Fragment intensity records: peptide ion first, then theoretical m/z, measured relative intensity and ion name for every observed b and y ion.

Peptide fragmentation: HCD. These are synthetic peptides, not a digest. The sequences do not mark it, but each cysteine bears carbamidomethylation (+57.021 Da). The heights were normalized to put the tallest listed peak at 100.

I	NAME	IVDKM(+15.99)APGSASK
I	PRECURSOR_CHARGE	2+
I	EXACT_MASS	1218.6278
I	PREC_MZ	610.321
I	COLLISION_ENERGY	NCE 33
Peak m/z,RelativeIntensity,assignment
147.113,18,y1
213.160,28,b2
234.145,30,y2
305.182,12,y3
328.187,15,b3
392.214,6,y4
446.731,39,y9(2+)
449.235,8,y5
456.282,6,b4
504.245,61,y10(2+)
546.288,100,y6
553.779,44,y11(2+)
603.317,9,b5
617.325,61,y7
674.354,17,b6
764.361,50,y8
892.456,15,y9
915.460,4,b9
986.498,6,b10
1007.483,63,y10
1106.551,7,y11
//

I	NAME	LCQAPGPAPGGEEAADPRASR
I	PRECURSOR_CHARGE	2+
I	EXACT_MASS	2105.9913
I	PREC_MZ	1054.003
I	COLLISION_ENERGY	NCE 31
Peak m/z,RelativeIntensity,assignment
175.119,2,y1
262.151,1,y2
274.122,4,b2
333.188,2,y3
402.181,4,b3
473.218,5,b4
586.342,100,y5
627.292,1,b6
724.345,1,b7
769.371,1,y16(2+)
795.382,8,b8
817.898,7,y17(2+)
843.443,1,y8
853.416,1,y18(2+)
917.446,1,y19(2+)
949.456,1,b10
972.486,1,y9
1264.563,1,b13
1312.624,2,y13
1521.664,10,b16
1634.788,2,y17
//

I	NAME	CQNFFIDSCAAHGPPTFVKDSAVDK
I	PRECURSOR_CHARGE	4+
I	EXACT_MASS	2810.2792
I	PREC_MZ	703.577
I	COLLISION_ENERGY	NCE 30
Peak m/z,RelativeIntensity,assignment
147.113,36,y1
262.140,12,y2
289.096,100,b2
403.139,51,b3
519.277,15,y5
550.208,20,b4
634.304,36,y6
652.348,18,y12(2+)
667.983,17,y19(3+)
680.859,44,y13(2+)
705.677,72,y20(3+)
749.388,54,y14(2+)
754.700,47,y21(3+)
762.399,51,y7
784.907,17,y15(2+)
803.723,14,y22(3+)
820.426,19,y16(2+)
943.957,55,y18(2+)
1001.470,94,y19(2+)
1058.012,96,y20(2+)
1131.547,38,y21(2+)
//

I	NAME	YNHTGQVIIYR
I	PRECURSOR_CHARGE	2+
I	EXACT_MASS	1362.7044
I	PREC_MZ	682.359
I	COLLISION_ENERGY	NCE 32
Peak m/z,RelativeIntensity,assignment
175.119,23,y1
278.114,5,b2
338.182,10,y2
415.172,25,b3
451.266,13,y3
475.277,1,y8(2+)
516.220,6,b4
543.806,55,y9(2+)
564.350,16,y4
573.242,2,b5
600.828,12,y10(2+)
663.419,15,y5
701.300,3,b6
791.477,11,y6
800.369,6,b7
848.499,89,y7
913.453,4,b8
949.547,100,y8
1026.537,1,b9
1086.605,22,y9
//

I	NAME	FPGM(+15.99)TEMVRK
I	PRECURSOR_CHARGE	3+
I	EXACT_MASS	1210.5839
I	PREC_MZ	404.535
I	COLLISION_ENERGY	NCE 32
Peak m/z,RelativeIntensity,assignment
147.113,100,y1
201.645,3,y3(2+)
245.128,8,b2
267.165,16,y4(2+)
302.150,8,b3
303.214,29,y2
331.686,5,y5(2+)
382.210,17,y6(2+)
402.282,65,y3
449.185,5,b4
455.728,11,y7(2+)
484.239,30,y8(2+)
532.765,54,y9(2+)
533.323,96,y4
550.233,5,b5
662.365,46,y5
763.413,58,y6
910.448,7,y7
967.470,22,y8
//

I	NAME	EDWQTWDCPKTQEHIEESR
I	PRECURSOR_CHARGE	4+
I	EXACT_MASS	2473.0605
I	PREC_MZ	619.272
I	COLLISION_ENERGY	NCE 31
Peak m/z,RelativeIntensity,assignment
175.119,6,y1
245.077,12,b2
262.151,32,y2
317.164,1,y5(2+)
385.693,13,y6(2+)
391.194,9,y3
431.156,5,b3
450.215,3,y7(2+)
451.897,5,y11(3+)
505.240,29,y12(3+)
520.236,37,y4
543.583,26,y13(3+)
559.215,1,b4
564.768,15,y9(2+)
605.609,54,y14(3+)
628.815,10,y10(2+)
633.320,38,y5
639.292,100,y15(3+)
677.341,72,y11(2+)
681.978,7,y16(3+)
695.299,3,b16(3+)
757.357,34,y12(2+)
770.379,14,y6
814.870,51,y13(2+)
899.422,8,y7
907.910,17,y14(2+)
958.434,16,y15(2+)
1022.463,3,y16(2+)
1027.480,5,y8
1128.528,7,y9
1256.623,1,y10
1353.676,1,y11
//

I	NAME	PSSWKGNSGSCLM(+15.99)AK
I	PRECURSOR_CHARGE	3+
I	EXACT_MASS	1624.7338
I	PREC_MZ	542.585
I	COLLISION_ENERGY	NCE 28
Peak m/z,RelativeIntensity,assignment
147.113,13,y1
185.092,26,b2
218.150,6,y2
272.124,3,b3
319.654,4,y5(2+)
363.170,2,y6(2+)
365.185,8,y3
379.185,3,b7(2+)
435.196,3,y8(2+)
458.203,3,b4
478.269,5,y4
494.728,3,b10(2+)
584.776,15,y11(2+)
586.298,4,b5
631.285,3,b12(2+)
638.300,9,y5
677.816,9,y12(2+)
721.332,59,y13(2+)
725.332,11,y6
757.363,5,b7
764.848,100,y14(2+)
782.354,12,y7
869.386,7,y8
983.428,2,y9
1040.450,11,y10
//

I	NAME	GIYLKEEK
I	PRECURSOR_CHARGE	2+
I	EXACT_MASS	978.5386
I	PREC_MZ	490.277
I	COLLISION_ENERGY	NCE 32
Peak m/z,RelativeIntensity,assignment
147.113,14,y1
171.113,28,b2
267.150,1,y4(2+)
276.155,21,y2
323.692,2,y5(2+)
334.176,27,b3
405.224,76,y6(2+)
447.260,4,b4
461.766,6,y7(2+)
533.293,54,y4
575.355,1,b5
646.377,52,y5
704.398,8,b6
809.440,100,y6
833.440,3,b7
922.524,1,y7
//

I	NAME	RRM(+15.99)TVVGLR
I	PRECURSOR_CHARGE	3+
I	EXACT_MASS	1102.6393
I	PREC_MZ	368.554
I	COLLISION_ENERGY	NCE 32
Peak m/z,RelativeIntensity,assignment
157.108,20,b2(2+)
175.119,84,y1
222.650,8,y4(2+)
230.626,1,b3(2+)
272.184,3,y5(2+)
281.150,2,b4(2+)
288.203,7,y2
313.210,3,b2
330.684,1,b5(2+)
345.224,94,y3
380.218,3,b6(2+)
408.729,12,b7(2+)
444.293,100,y4
465.271,1,b8(2+)
474.276,2,y8(2+)
543.361,62,y5
644.409,20,y6
//

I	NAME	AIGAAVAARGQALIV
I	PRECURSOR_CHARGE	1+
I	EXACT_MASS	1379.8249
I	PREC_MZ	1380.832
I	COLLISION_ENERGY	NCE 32
Peak m/z,RelativeIntensity,assignment
384.224,60,b5
483.293,67,b6
554.330,35,b7
625.367,24,b8
781.468,100,b9
838.489,26,b10
1150.669,41,b13
1263.753,55,b14
//

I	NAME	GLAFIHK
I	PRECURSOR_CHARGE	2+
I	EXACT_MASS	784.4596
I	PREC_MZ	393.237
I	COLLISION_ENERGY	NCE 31
Peak m/z,RelativeIntensity,assignment
147.113,17,y1
171.113,53,b2
242.150,12,b3
284.172,58,y2
308.184,18,y5(2+)
364.726,4,y6(2+)
397.256,19,y3
544.324,33,y4
615.361,100,y5
//